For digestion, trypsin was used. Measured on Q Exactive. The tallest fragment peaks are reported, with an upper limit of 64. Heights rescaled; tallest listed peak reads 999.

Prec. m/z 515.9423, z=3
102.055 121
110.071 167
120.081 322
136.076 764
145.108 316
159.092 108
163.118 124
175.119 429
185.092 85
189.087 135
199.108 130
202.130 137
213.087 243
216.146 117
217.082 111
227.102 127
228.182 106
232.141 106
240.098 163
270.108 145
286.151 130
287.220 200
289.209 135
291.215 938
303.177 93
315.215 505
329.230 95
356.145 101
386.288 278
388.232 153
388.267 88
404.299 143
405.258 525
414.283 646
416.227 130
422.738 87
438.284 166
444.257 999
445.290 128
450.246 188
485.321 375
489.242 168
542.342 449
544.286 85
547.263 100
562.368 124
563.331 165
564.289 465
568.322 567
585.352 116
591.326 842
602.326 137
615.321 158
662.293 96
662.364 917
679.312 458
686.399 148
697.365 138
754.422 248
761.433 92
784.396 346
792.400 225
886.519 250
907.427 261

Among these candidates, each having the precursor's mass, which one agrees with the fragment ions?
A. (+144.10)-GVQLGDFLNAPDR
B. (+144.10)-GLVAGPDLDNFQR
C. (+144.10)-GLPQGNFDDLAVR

B, peptide (+144.10)-GLVAGPDLDNFQR.

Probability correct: 0.99
Peak annotations: 175.119 = y1, 303.177 = y2, 450.246 = y3, 564.289 = y4, 679.312 = y5, 792.400 = y6, 907.427 = y7, 202.130 = b1, 315.215 = b2, 414.283 = b3, 485.321 = b4, 542.342 = b5, 754.422 = b7, 286.151 = y2-NH3, 547.263 = y4-NH3, 662.293 = y5-NH3, 287.220 = a2, 386.288 = a3, 270.108 = GPD internal, 120.081 = Imm-F, 145.108 = cleaved tag